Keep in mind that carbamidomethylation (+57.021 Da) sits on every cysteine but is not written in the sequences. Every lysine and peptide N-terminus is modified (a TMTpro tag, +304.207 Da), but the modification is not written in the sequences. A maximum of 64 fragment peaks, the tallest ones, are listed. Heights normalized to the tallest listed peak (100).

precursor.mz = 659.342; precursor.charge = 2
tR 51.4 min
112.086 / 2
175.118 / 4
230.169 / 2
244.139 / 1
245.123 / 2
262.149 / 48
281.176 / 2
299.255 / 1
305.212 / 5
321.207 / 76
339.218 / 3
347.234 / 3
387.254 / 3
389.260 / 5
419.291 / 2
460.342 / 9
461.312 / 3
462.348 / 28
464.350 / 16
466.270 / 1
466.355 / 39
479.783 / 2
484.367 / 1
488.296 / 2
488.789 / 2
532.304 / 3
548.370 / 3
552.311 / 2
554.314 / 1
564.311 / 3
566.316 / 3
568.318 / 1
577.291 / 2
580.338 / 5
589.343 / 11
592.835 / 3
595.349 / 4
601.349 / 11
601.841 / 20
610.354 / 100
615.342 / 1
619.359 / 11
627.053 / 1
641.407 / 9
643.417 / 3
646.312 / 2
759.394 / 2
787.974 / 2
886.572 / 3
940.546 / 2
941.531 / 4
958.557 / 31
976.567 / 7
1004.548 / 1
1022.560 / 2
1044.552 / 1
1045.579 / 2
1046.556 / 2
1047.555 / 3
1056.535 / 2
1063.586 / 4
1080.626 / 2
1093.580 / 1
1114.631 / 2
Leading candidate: RIS[Phospho]SLDSR
Conf.: 95%
Modified residues: phosphorylation on S3
Molecular formula: C45[13C]7H94N15[15N]2O20P
Theoretical neutral mass: 1316.6774 Da
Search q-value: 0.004
Observed mass: 1316.669 Da
Order not shown by the fragments: I2-S3, S4-D6
Fragment annotation:
ion	m/z
y1	175.12
y2	262.15
y5	577.29
b1	461.31
b6	1056.54
y2-H2O	244.14
y2-NH3	245.12
y6-H3PO4	646.31
y7-H3PO4	759.39
b3-H3PO4	643.42
b6-H3PO4	958.56
b6-H3PO4++	479.78
p-H3PO4++	610.35
immonium R-NH3	112.09
whole tag	305.21

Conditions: Sample conditions: fraction: 6. Proteolysis: trypsin. The peptide ions were fragmented by HCD.